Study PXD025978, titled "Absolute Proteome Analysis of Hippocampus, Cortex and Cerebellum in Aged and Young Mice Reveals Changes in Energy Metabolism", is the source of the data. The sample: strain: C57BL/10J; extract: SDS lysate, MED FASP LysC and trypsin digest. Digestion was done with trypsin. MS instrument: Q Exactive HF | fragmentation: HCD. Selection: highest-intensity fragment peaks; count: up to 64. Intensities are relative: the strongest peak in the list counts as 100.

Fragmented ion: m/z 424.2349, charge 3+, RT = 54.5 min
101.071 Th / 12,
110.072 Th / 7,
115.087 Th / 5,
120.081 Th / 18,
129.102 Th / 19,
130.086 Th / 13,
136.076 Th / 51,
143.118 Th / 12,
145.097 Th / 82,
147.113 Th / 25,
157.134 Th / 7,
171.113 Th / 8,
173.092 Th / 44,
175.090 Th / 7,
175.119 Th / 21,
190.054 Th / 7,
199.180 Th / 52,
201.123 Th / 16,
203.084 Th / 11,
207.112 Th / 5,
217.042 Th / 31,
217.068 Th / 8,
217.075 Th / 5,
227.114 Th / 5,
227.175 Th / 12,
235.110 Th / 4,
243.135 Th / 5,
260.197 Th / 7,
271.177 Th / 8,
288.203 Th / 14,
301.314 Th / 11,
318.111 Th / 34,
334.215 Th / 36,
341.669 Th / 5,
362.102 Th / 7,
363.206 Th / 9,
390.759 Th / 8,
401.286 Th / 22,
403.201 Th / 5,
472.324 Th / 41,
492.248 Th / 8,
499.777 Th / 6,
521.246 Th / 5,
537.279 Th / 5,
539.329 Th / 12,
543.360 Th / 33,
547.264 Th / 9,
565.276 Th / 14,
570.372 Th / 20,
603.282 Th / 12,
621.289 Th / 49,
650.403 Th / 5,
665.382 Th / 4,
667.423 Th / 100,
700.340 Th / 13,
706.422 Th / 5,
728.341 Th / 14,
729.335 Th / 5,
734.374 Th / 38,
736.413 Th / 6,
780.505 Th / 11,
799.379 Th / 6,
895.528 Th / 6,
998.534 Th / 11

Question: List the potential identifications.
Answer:
#1 SRYGTYAALLR [0.99]

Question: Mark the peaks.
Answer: 175.119 -> y1, 288.203 -> y2, 401.286 -> y3, 472.324 -> y4, 543.360 -> y5, 706.422 -> y6, 565.276 -> b5, 728.341 -> b6, 799.379 -> b7, 492.248 -> b9++, 271.177 -> y2-NH3, 227.114 -> b2-NH3, 547.264 -> b5-H2O, 537.279 -> a5, 700.340 -> a6, 136.076 -> imm(Y)
Probably mixed in: TAVCDIPPRGLK, 3+, precursor 423.90. Ions: 147.113 -> y1, 173.092 -> b2, 260.197 -> y2, 570.372 -> y5, 603.282 -> b6, 667.423 -> y6, 780.505 -> y7